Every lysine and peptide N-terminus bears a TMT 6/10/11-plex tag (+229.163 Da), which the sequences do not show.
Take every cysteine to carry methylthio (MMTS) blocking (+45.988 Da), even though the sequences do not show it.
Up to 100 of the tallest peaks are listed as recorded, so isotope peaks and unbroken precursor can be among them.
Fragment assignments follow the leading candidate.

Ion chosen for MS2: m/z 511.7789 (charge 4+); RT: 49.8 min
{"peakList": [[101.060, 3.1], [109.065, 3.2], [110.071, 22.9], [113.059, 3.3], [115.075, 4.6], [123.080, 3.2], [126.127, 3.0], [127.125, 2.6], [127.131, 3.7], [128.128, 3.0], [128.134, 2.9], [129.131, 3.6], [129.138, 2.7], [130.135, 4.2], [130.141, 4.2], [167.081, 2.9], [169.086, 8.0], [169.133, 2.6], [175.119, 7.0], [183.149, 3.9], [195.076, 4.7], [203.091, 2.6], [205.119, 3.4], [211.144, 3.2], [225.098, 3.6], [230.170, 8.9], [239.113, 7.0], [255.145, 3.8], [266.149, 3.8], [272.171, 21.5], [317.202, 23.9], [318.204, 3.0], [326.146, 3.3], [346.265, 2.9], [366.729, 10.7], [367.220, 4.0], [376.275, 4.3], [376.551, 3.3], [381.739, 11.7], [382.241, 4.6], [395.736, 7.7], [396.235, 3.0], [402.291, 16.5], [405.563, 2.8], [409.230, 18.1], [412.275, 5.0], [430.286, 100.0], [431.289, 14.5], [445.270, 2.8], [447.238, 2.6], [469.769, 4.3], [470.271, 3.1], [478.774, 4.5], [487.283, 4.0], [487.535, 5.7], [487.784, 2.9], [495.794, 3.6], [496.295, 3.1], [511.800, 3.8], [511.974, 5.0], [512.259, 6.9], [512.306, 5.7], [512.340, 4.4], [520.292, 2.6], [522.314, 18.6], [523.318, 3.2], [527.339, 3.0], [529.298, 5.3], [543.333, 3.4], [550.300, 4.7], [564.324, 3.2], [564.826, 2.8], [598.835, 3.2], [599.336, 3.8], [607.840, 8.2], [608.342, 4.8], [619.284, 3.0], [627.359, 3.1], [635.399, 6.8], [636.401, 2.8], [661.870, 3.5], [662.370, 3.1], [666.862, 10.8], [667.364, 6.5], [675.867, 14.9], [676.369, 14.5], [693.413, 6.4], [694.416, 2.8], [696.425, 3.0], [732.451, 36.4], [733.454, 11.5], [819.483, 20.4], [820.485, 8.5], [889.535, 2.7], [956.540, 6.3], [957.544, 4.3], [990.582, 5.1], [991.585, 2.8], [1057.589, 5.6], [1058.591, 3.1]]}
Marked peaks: 175.119: y1+, 272.171: y2+, 409.230: y3+, 205.119: y3++, 522.314: y4+, 635.399: y5+, 732.451: y6+, 366.729: y6++, 819.483: y7+, 956.540: y8+, 478.774: y8++, 1057.589: y9+, 529.298: y9++, 627.359: y11++, 317.202: b1+, 430.286: b2+, 527.339: b3+, 255.145: y2-NH3+, 469.769: y8-H2O++, 520.292: y9-H2O++, 661.870: y12-H3PO4++, 412.275: b2-H2O+, 693.413: b5-H3PO4+, 889.535: b7-H3PO4+, 990.582: b8-H3PO4+, 564.324: b9-H3PO4++, 607.840: b10-H3PO4++, 402.291: a2+, 487.283: p-H3PO4++++, 183.149: internal LP-CO, 211.144: internal LP, 225.098: internal HS, 239.113: internal TH, 326.146: internal THS, 110.071: Imm-H, 230.170: cleaved tag, 126.127: tag reporter, 127.125: tag reporter, 127.131: tag reporter, 128.128: tag reporter, 128.134: tag reporter, 129.131: tag reporter, 129.138: tag reporter, 130.135: tag reporter, 130.141: tag reporter, 318.204: b1+ iso1, 431.289: b2+ iso1, 470.271: y8-H2O++ iso1, 487.535: p-H3PO4++++ iso1, 487.784: p-H3PO4++++ iso2, 523.318: y4+ iso1, 564.826: b9-H3PO4++ iso1, 608.342: b10-H3PO4++ iso1, 636.401: y5+ iso1, 662.370: y12-H3PO4++ iso1, 694.416: b5-H3PO4+ iso1, 733.454: y6+ iso1, 820.485: y7+ iso1, 957.544: y8+ iso1, 991.585: b8-H3PO4+ iso1, 1058.591: y9+ iso1
Putative peptide: SLPPS(+79.97)PVTHSPLLHPR, 99%
Mods: phosphorylation on S5 | Protein match: Obscurin (Obscn, A2AAJ9) | Protein's organism: Mus musculus | Precursor neutral mass: 2043.086 Da | Order not fixed by the main ion series: P4-S5, P6-V7

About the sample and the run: The sample is from Mus musculus. Recorded for this sample: strain: C57BL/6J; material: quadriceps muscle; extract: TiO2 phosphopeptide enrichment (acetyl-lysine flow-through); sex: female; mixed groups: young, aged, aged + Corylin, pooled reference. The proteins had been digested by trypsin. Mass spectrometer: Orbitrap Fusion Lumos.